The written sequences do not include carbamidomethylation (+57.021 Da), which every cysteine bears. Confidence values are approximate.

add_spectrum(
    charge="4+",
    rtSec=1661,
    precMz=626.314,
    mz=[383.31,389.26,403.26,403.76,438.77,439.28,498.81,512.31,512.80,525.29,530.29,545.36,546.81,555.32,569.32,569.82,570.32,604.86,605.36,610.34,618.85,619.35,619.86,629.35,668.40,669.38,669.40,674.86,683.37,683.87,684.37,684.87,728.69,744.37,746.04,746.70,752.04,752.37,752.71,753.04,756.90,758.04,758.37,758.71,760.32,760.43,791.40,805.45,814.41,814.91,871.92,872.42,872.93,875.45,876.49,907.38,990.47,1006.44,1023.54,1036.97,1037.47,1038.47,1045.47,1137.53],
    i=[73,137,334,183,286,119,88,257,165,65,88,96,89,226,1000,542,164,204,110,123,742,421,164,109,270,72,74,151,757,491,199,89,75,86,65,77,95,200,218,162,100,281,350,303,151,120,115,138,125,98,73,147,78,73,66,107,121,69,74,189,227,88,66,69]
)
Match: RILNNGHAFNVEFDDSQDKAVL
Confidence: very high
Modified residues: none; Chemical formula: C109H168N32O36; Theoretical neutral mass: 2501.2299 Da; Matched intensity: 41%; Organism: Homo sapiens
Fragment matches: 545.36 is y5; 760.32 is y7 +SQ; 875.45 is y8 +D; 990.47 is y9 +D; 383.31 is b3 +RIL; 668.40 is b6 +NNG; 805.45 is b7 +H; 403.26 is b7^2; 1023.54 is b9 +AF; 512.31 is b9^2; 618.85 is b11^2 +NV; 756.90 is b13^2 +EF; 871.92 is b15^2 +DD; 1037.47 is b18^2 +SQD; 758.37 is b20^3 +KA; 1006.44 is b9-NH3; 569.32 is b10^2 or y10^2; 683.37 is y12^2 or b12^2; 669.38 is b6 isotope

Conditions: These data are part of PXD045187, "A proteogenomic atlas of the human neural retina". Organism(s): Homo sapiens. Proteogenomic atlas of the healthy human neural retina, combining long-read RNA sequencing, whole-genome sequencing and shotgun proteomics to find novel transcript and protein isoforms. Neural retina from three donors without visual impairment was digested with several proteases to maximise coverage and searched against a custom database of predicted novel open reading frames. Retina homogenised, reduced/alkylated, in-solution digestion with trypsin, chymotrypsin or LysC+AspN; Evosep One C18 (30 samples/day), timsTOF Pro 2, positive mode dda-PASEF. The sample: material: neural retina; clinical group: healthy (no visual impairment). Digestion enzyme: chymotrypsin. Acquisition instrument: timsTOF Pro 2. Low-resolution MS/MS; allow 0.5 m/z on fragment masses.